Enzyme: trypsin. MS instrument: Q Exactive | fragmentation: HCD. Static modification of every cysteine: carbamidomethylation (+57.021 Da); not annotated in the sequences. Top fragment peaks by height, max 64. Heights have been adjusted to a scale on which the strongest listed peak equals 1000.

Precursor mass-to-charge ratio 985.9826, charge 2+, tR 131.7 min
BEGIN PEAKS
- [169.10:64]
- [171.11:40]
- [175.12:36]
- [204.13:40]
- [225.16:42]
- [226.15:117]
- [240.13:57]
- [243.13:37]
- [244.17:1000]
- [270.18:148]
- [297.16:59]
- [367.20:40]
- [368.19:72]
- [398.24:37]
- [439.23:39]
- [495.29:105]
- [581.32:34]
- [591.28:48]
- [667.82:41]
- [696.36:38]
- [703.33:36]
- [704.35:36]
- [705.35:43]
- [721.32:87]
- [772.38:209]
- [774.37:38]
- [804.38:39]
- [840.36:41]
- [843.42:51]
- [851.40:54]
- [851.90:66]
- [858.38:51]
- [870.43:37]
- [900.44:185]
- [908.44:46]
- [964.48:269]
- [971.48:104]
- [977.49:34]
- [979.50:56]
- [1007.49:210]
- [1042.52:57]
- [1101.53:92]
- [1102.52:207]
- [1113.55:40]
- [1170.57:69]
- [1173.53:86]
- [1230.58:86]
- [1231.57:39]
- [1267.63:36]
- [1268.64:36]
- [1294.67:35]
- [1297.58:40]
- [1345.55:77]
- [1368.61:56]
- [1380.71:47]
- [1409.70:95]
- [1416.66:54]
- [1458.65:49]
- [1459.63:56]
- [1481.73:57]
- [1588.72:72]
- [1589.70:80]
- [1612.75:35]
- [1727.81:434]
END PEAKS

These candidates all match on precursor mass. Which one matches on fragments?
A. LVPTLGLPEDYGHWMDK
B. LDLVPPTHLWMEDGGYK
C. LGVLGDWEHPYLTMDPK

(C)
The number of matched b and y ions is 0 for A, 2 for B and 18 for C.

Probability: 90%
Marked peaks: b2 at 171.11; y2-H2O at 226.15; y2 at 244.17; b3 at 270.18; y5 at 591.28; y6 at 704.35; internal-PYLTMD at 721.32; y14^2 at 851.40; y14^2+i at 851.90; b8 at 870.43; y8 at 964.48; prec-NH3^2 at 977.49; a9 at 979.50; b9 at 1007.49; y9 at 1101.53; y10 at 1230.58; b11 at 1267.63; b11+i at 1268.64; b12 at 1380.71; y11 at 1416.66; b13 at 1481.73; y13 at 1588.72; b14 at 1612.75; b15 at 1727.81